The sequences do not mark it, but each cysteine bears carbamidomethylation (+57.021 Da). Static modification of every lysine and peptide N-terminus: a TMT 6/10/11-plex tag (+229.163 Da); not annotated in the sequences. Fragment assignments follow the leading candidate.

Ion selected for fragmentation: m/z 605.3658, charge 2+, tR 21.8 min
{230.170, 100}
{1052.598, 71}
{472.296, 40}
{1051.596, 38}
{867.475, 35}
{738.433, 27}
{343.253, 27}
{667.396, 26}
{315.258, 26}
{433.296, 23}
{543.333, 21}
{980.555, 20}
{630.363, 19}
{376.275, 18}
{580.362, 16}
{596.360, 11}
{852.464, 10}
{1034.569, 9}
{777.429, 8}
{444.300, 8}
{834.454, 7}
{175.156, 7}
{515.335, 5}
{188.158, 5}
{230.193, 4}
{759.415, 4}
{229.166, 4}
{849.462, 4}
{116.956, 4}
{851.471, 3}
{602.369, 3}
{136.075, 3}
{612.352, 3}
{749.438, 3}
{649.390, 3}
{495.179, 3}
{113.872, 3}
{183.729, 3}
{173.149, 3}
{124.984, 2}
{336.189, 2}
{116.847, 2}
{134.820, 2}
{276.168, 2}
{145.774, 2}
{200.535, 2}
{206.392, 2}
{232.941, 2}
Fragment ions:
376.275 → y1+ +K
433.296 → y2+ +G
580.362 → y3+ +F
667.396 → y4+ +S
738.433 → y5+ +A
867.475 → y6+ +E
343.253 → b1+ +L
472.296 → b2+ +E
543.333 → b3+ +A
630.363 → b4+ +S
777.429 → b5+ +F
834.454 → b6+ +G
649.390 → y4-H2O+
849.462 → y6-H2O+
612.352 → b4-H2O+
759.415 → b5-H2O+
315.258 → a1+
444.300 → a2+
515.335 → a3+
602.369 → a4+
749.438 → a5+
596.360 → parent-H2O++
230.170 → intact tag
Peptide: LEASFGK
Probability: 0.99
Other possibilities: nothing close
Modifications: only the fixed ones; Molecular formula: C50[13C]8H94N10[15N]2O15; Monoisotopic mass: 1208.7171 Da; Backbone bonds with an ion: 6 of 6; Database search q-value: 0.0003; From protein: Selenocysteine lyase (SCLY, A0A8V1A7S2); Observed mass: 1208.717 Da; Order taken from the database: none

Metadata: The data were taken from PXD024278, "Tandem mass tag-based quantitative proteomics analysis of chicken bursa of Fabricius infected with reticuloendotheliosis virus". The origin of the sample is Gallus gallus. Experimental condition: strain: specific-pathogen-free chicken; material: bursa of Fabricius; fraction: 5. Proteins were cut into peptides with trypsin. Fragment spectra were generated by HCD and measured on Q Exactive Plus.